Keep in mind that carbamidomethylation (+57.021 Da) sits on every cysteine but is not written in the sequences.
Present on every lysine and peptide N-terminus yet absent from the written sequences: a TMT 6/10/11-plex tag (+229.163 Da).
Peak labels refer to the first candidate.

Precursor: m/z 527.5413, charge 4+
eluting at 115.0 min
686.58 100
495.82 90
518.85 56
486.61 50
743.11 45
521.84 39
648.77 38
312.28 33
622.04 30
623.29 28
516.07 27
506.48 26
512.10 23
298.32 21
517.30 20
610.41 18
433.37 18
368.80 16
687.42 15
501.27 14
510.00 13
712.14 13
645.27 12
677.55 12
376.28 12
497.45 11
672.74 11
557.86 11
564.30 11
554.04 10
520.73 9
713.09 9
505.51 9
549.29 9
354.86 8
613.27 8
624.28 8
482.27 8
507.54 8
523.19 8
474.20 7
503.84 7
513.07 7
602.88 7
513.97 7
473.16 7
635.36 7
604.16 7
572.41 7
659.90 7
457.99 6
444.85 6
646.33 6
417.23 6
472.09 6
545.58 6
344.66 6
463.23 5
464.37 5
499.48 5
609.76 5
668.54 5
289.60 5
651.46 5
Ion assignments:
312.28,b3++
368.80,b4++
417.23,y3
433.37,b5++
444.85,y7++
495.82,y12+++
497.45,b6++
501.27,y8++
554.04,b7++
557.86,y9++
610.41,b8++
622.04,y10++
686.58,y11++
743.11,y12++
Putative IDs: {"QQHIEQLLAERDLER": 0.99}
Mods: only the fixed ones
Chemical formula: C87[13C]4H152N27[15N]O29
Bonds covered: 7 of 14
Measured neutral mass: 2106.136 Da
Order taken from the database: Q1-H3, A9-D12, L13-R15

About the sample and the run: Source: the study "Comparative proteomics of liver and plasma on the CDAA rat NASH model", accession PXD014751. The material is from Rattus norvegicus. Sample conditions: strain: Han Wistar (RjHan:WI); time: 12 weeks on diet; diet: CDAA and CSAA animals mixed in one TMT plex. Peptides were produced with trypsin as the protease. Fragment spectra were generated by CID and measured on Orbitrap Fusion Lumos. The fragment scans are low resolution (about ±0.5 m/z).